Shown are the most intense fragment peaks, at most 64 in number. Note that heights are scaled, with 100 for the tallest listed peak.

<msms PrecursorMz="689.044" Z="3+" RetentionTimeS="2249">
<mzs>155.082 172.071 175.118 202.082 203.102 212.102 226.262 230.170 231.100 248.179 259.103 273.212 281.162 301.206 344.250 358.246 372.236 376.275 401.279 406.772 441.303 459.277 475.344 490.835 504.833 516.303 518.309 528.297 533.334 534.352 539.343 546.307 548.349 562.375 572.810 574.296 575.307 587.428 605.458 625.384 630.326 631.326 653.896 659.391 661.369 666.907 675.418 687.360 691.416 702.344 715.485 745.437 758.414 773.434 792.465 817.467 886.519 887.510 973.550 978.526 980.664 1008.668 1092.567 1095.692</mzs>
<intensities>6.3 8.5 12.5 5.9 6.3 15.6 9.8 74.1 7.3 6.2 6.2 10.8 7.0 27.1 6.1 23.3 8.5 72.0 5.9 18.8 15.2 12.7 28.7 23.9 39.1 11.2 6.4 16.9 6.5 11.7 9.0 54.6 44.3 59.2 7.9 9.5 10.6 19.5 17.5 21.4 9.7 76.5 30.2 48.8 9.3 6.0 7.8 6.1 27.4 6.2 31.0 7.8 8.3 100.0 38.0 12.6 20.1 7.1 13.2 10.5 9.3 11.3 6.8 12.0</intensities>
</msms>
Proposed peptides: {"(+229.16)-AASSLNLSNGETESVK(+229.16)": "firm"}
Modifications: a TMT 6/10/11-plex tag on the N-terminus and a TMT 6/10/11-plex tag on K16 | Chemical formula: C81[13C]8H151N21[15N]2O32 | Monoisotopic mass: 2064.1105 Da | Backbone bonds with an ion: 13 of 15 | Measured neutral mass: 2064.110 Da
Fragment matches: 773.434 (b6) | 230.170 (intact tag) | 376.275 (y1) | 562.375 (y3) | 546.307 (b4) | 659.391 (b5) | 792.465 (y5) | 475.344 (y2) | 691.416 (y4) | 301.206 (b1) | 886.519 (b7) | 528.297 (b4-H2O) | 973.550 (b8) | 459.277 (b3) | 273.212 (a1) | 978.526 (y7) | 172.071 (int(NG)) | 745.437 (a6) | 1092.567 (y8) | 518.309 (a4) | 259.103 (int(SNG)) | 344.250 (a2) | 202.082 (int(SN))

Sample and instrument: The biological material was derived from Homo sapiens. Experimental condition: strain: SaOS-2; material: osteosarcoma cells; tmt mix: MST4 overexpression and empty vector control, three replicates each. Digestion protease: trypsin. Mass spectrometer Orbitrap Fusion, fragmentation HCD.